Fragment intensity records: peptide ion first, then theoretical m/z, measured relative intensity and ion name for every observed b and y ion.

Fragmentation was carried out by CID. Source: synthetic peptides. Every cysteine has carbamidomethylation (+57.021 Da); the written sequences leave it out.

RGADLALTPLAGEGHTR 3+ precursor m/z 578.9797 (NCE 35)
175.119 1 y1
207.116 1 y3^2+
214.130 1 b2
235.627 1 y4^2+
257.143 1 b5^2+
276.167 3 y2
285.167 1 b3
292.661 2 b6^2+
300.148 2 y5^2+
328.659 3 y6^2+
349.203 4 b7^2+
364.178 6 y7^2+
399.727 27 b8^2+
400.194 27 b4
413.226 4 y3
420.720 1 y8^2+
448.253 6 b9^2+
469.246 100 y9^2+
470.247 14 y4
504.795 9 b10^2+
513.278 6 b5
519.770 19 y10^2+
540.314 9 b11^2+
584.315 17 b6
599.290 5 y5
611.831 2 y12^2+
633.346 1 b13^2+
656.311 45 y6
668.373 6 y13^2+
697.399 36 b7
727.348 29 y7
730.386 4 b15^2+
761.405 2 y15^2+
789.915 1 y16^2+
798.447 62 b8
840.432 8 y8
895.500 1 b9
937.485 43 y9
1008.584 5 b10
1038.533 3 y10
1079.621 2 b11
1136.642 1 b12
1151.617 1 y11
1265.685 1 b13
1322.706 1 b14

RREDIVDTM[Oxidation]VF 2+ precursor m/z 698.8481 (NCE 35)
265.155 4 y2
313.210 19 b2
335.685 3 b5^2+
385.219 3 b6^2+
412.190 2 y3
442.252 3 b3
442.733 100 b7^2+
493.257 10 b8^2+
513.238 25 y4
557.279 50 b4
566.774 20 b9^2+
616.309 52 b10^2+
620.798 1 y10^2+
628.265 6 y5
670.363 10 b5
727.333 2 y6
769.432 9 b6
840.417 9 y7
884.458 67 b7
955.444 2 y8
985.506 4 b8
1084.487 12 y9
1132.542 1 b9
1231.610 4 b10
1240.588 1 y10

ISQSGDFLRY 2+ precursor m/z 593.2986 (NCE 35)
182.081 3 y1
201.123 5 b2
329.182 3 b3
338.182 36 y2
357.184 1 y5^2+
385.695 1 y6^2+
416.214 14 b4
429.211 1 y7^2+
451.266 19 y3
473.235 3 b5
493.241 100 y8^2+
502.762 59 b9^2+
536.757 24 y9^2+
588.262 1 b6
598.335 13 y4
713.362 16 y5
735.331 5 b7
770.383 49 y6
848.415 11 b8
857.415 70 y7
985.474 21 y8
1004.516 7 b9
1072.506 18 y9

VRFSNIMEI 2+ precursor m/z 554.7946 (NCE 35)
256.177 5 b2
261.145 24 y2
302.664 1 b5^2+
359.206 2 b6^2+
392.185 17 y3
403.245 2 b3
424.726 16 b7^2+
489.247 100 b8^2+
505.260 7 y8^2+
505.269 7 y4
604.320 8 b5
619.312 1 y5
706.344 1 y6
717.404 39 b6
848.445 59 b7
853.412 8 y7
977.487 37 b8
1009.514 1 y8

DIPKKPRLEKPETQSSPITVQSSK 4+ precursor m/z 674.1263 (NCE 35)
225.121 1 y4^2+
227.143 1 b6^3+
229.118 2 b2
234.145 1 y2
321.177 2 y3
325.179 1 y6^2+
326.171 1 b3
340.211 1 b6^2+
381.721 1 y7^2+
402.584 1 b10^3+
418.261 1 b7^2+
430.248 15 y8^2+
449.235 2 y4
454.266 1 b4
473.764 2 y9^2+
474.803 1 b8^2+
477.949 1 b12^3+
511.631 1 b13^3+
517.280 1 y10^2+
539.324 2 b9^2+
539.621 2 y15^3+
548.304 7 y5
554.318 3 b14^3+
581.309 1 y11^2+
582.361 1 b5
582.635 1 y16^3+
583.328 3 b15^3+
603.372 1 b10^2+
612.339 17 b16^3+
620.330 1 y17^3+
631.833 1 y12^2+
644.690 3 b17^3+
649.352 14 y6
682.385 1 b18^3+
696.354 1 y13^2+
704.715 2 y19^3+
716.420 7 b12^2+
744.881 2 y14^2+
747.413 4 y20^3+
762.436 5 y7
766.943 1 b13^2+
790.111 4 y21^3+
808.928 2 y15^2+
822.462 100 y22^3+
830.973 3 b14^2+
835.515 1 b7
849.797 1 b23^3+
859.488 33 y8
860.157 17 y23^3+
873.449 1 y16^2+
874.489 4 b15^2+
918.005 13 b16^2+
929.991 1 y17^2+
946.520 5 y9
948.599 1 b8
966.531 1 b17^2+
1023.073 1 b18^2+
1033.552 6 y10
1056.568 1 y19^2+
1073.597 1 b19^2+
1077.641 1 b9
1120.616 1 y20^2+
1123.131 1 b20^2+
1161.611 1 y11
1184.663 1 y21^2+
1205.736 1 b10
1262.659 1 y12
1488.754 1 y14
1532.880 1 b13

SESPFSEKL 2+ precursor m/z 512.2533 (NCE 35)
217.082 48 b2
260.197 9 y2
304.114 22 b3
312.174 1 y5^2+
360.700 4 y6^2+
389.239 3 y3
401.167 1 b4
404.216 24 y7^2+
468.737 2 y8^2+
476.271 9 y4
548.235 5 b5
623.340 3 y5
635.267 2 b6
720.393 49 y6
764.310 10 b7
807.425 100 y7
892.405 6 b8
936.467 1 y8

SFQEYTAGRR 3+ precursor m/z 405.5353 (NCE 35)
166.114 1 y2^2+
175.119 1 y1
194.624 1 y3^2+
230.143 1 y4^2+
235.108 9 b2
280.667 1 y5^2+
331.220 1 y2
362.198 3 y6^2+
363.166 1 b3
388.242 1 y3
426.720 10 y7^2+
459.279 1 y4
490.749 100 y8^2+
520.743 1 b9^2+
564.283 2 y9^2+
655.272 1 b5
723.390 1 y6
756.320 1 b6
852.432 1 y7

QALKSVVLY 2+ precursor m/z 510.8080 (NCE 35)
182.081 67 y1
200.103 3 b2
221.145 1 b4^2+
295.165 100 y2
313.187 5 b3
314.195 1 b6^2+
363.729 5 b7^2+
394.234 11 y3
411.260 28 y7^2+
420.271 77 b8^2+
441.282 2 b4
493.302 46 y4
528.314 2 b5
580.334 6 y5
627.382 7 b6
708.429 12 y6
726.451 43 b7
821.513 16 y7
839.535 59 b8
892.550 1 y8

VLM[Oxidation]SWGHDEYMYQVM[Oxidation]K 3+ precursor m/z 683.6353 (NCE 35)
197.112 1 y3^2+
213.160 4 b2
261.141 1 y4^2+
294.148 3 y2
342.673 3 y5^2+
360.195 12 b3
393.217 1 y3
408.193 3 y6^2+
414.197 1 b7^2+
447.227 3 b4
489.725 4 y7^2+
521.275 4 y4
536.232 5 b9^2+
554.246 7 y8^2+
617.763 9 b10^2+
633.307 6 b5
690.328 1 b6
708.800 11 y11^2+
801.839 7 y12^2+
815.379 6 y6
827.387 2 b7
828.845 2 b13^2+
845.355 36 y13^2+
878.379 6 b14^2+
918.873 100 y14^2+
942.414 1 b8
951.897 9 b15^2+
975.415 9 y15^2+
978.442 4 y7
1071.456 2 b9
1107.485 4 y8
1222.512 1 y9
1234.520 1 b10
1365.560 1 b11
1416.592 1 y11
1528.624 1 b12

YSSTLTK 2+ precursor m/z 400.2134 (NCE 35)
147.113 3 y1
248.160 6 y2
251.103 39 b2
275.166 1 y5^2+
318.682 1 y6^2+
338.135 1 b3
361.245 3 y3
439.182 1 b4
462.292 6 y4
549.324 100 y5
552.266 1 b5
636.356 43 y6
653.314 2 b6

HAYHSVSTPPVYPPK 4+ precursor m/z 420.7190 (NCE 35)
147.113 2 y1
170.413 1 b4^3+
171.113 4 y3^2+
199.424 2 b5^3+
209.103 1 b2
232.447 1 b6^3+
244.166 4 y2
252.644 24 y4^2+
255.116 1 b4^2+
261.458 1 b7^3+
295.140 1 b8^3+
298.632 2 b5^2+
302.179 1 y5^2+
327.491 48 b9^3+
341.218 52 y3
348.167 4 b6^2+
350.705 5 y6^2+
359.842 98 b10^3+
372.167 2 b3
392.865 43 b11^3+
399.231 15 y7^2+
436.903 1 y12^3+
442.206 36 b8^2+
447.219 27 b12^3+
479.570 2 b13^3+
490.733 32 b9^2+
491.258 32 y13^3+
493.271 2 y9^2+
504.282 96 y4
509.226 4 b4
539.259 8 b10^2+
586.322 1 y11^2+
588.793 100 b11^2+
596.258 1 b5
603.350 14 y5
670.325 5 b12^2+
695.326 2 b6
700.403 12 y6
736.383 1 y13^2+
782.358 1 b7
797.456 1 y7
883.406 2 b8
898.503 1 y8
980.458 1 b9
985.535 1 y9

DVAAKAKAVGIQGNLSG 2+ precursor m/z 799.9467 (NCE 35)
276.155 1 y3
286.140 17 b3
357.177 22 b4
378.224 1 b8^2+
390.198 1 y4
447.220 6 y5
456.269 1 b10^2+
485.272 11 b5
522.296 1 y11^2+
556.309 29 b6
575.278 37 y6
605.351 3 b13^2+
621.862 9 y13^2+
657.380 13 y14^2+
662.373 26 b14^2+
684.404 27 b7
688.362 10 y7
692.899 24 y15^2+
718.915 63 b15^2+
742.433 31 y16^2+
745.384 49 y8
755.441 20 b8
762.431 33 b16^2+
844.452 20 y9
854.509 100 b9
911.531 13 b10
915.489 22 y10
1024.615 79 b11
1043.584 23 y11
1114.621 42 y12
1152.674 33 b12
1209.695 7 b13
1242.716 10 y13
1313.754 3 y14
1323.738 1 b14
1384.791 1 y15
1436.822 1 b15

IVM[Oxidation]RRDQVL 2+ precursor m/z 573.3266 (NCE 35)
213.160 4 b2
231.170 2 y2
336.702 4 b5^2+
359.229 13 y3
360.195 2 b3
394.216 100 b6^2+
458.245 18 b7^2+
467.250 7 y7^2+
474.256 3 y4
507.779 35 b8^2+
516.785 60 y8^2+
630.357 4 y5
672.397 2 b5
786.458 2 y6
787.424 11 b6
933.493 1 y7
1014.551 1 b8
1032.562 1 y8